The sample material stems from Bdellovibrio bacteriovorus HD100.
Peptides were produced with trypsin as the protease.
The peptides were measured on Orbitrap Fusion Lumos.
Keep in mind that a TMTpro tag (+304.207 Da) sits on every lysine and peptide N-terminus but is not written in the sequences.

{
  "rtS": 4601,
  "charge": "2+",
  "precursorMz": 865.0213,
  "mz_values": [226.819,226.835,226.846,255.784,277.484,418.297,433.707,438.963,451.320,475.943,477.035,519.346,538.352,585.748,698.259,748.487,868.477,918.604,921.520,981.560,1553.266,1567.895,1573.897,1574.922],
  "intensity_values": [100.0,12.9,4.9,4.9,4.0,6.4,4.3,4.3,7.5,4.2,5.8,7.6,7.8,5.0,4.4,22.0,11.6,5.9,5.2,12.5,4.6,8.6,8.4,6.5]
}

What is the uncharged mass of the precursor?
With 1.00728 as the proton mass, (m/z − 1.00728) × 2 = 1728.028 Da.

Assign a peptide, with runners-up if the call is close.
LTYEGLPLSK
Match probability: 0.99

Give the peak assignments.
418.297 -> b1+ | 451.320 -> y1+ | 519.346 -> b2+ | 538.352 -> y2+ | 748.487 -> y4+ | 868.477 -> b5+ | 918.604 -> y6+ | 981.560 -> b6+

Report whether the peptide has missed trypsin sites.
None.

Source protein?
phosphoribosylaminoimidazolesuccinocarboxamide synthase (Bd3007, Q6MIY7), residues 239 to 248.